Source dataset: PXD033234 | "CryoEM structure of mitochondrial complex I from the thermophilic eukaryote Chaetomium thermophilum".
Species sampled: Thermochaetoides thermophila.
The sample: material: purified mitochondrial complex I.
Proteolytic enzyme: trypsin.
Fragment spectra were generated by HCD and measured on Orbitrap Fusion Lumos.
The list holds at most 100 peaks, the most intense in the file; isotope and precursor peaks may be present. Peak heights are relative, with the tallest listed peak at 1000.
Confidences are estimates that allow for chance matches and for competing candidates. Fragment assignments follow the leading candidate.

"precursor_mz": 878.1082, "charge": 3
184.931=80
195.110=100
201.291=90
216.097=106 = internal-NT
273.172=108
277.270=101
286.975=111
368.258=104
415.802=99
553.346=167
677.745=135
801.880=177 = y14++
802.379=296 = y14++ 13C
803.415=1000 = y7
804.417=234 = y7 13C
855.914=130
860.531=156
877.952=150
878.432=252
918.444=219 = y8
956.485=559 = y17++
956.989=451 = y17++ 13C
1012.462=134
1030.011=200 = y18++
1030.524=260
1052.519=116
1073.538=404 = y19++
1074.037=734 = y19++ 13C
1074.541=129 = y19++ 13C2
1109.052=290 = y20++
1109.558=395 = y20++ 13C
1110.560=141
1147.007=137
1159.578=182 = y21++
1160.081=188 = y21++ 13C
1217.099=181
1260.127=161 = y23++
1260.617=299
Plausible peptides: {"ISNTASFPLVIDRNADDPFQGQAR": "fairly confident, 90%"}
Molecular formula: C114H178N34O38
Calculated monoisotopic mass: 2631.3041 Da
Error: -0.5 ppm
Bond coverage: 9 of 23
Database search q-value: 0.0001
Protein: WD40 repeat-containing protein (CTHT_0004660, G0RXX8)
Residues: 388-411
Species: Chaetomium thermophilum